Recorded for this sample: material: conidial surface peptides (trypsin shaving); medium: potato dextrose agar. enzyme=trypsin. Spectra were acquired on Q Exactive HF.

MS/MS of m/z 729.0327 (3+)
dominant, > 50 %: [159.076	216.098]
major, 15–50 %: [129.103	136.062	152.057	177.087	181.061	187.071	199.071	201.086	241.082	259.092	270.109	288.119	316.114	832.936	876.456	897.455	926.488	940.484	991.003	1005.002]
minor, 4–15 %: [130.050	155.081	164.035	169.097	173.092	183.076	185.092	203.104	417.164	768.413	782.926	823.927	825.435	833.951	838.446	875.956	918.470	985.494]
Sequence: SQPAVERRPSKAPSTTGEEAS 0.90
PTMs: none
Theoretical neutral mass: 2184.0771 Da
Share of listed intensity explained: 64%
Cleavages seen: 5 of 20
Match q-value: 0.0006
Measured neutral mass: 2184.076 Da
Labelled peaks: 159.076 (y2-H2O); 169.097 (int(PA)); 173.092 (int(EA-CO)); 177.087 (y2); 183.076 (int(EA-H2O)); 185.092 (int(PS)); 187.071 (int(GE)); 199.071 (b2-NH3); 201.086 (int(EA)); 203.104 (int(TT)); 216.098 (b2); 241.082 (int(EE-H2O)); 259.092 (int(EE)); 288.119 (y3-H2O); 316.114 (int(GEE)); 417.164 (y4-H2O); 768.413 (b7); 838.446 (b16-H2O++); 875.956 (b17++); 876.456 (b17++ isotope); 940.484 (b18++); 985.494 (y19++); 1005.002 (b19++)